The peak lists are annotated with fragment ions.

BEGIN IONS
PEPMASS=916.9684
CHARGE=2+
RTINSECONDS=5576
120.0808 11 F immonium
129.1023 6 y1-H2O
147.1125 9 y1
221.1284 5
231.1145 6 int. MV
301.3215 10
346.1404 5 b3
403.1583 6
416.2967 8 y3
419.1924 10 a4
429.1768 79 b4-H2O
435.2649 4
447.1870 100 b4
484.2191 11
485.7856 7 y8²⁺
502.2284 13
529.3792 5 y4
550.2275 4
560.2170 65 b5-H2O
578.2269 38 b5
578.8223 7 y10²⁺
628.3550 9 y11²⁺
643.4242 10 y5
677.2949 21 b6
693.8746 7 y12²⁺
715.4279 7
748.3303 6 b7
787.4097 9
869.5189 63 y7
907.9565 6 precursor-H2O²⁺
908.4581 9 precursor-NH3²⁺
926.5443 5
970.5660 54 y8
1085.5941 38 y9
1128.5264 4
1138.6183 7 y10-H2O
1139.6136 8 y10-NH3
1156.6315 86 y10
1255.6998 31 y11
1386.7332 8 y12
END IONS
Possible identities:
#1 (pyro)-QSFTMVADTPENLRLK: 99%
Modified residues: cyclisation to pyroglutamate on the N-terminus | Theoretical neutral mass: 1831.9138 Da | Mass error: +4.6 ppm | Matched intensity: 90% | Backbone bonds with an ion: 11 of 15 | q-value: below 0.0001 | Taxon: Mus musculus | Observed mass: 1831.922 Da | Stretches of unproven order: Q1-F3, P10-E11, R14-L15

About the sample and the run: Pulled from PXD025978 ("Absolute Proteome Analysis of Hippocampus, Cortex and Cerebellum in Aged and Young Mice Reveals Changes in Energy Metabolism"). Species sampled: Mus musculus. Recorded for this sample: strain: C57BL/10J; extract: SDS lysate, MED FASP LysC and trypsin digest. Digest: trypsin. The spectra come from Q Exactive HF, and fragmentation was by HCD.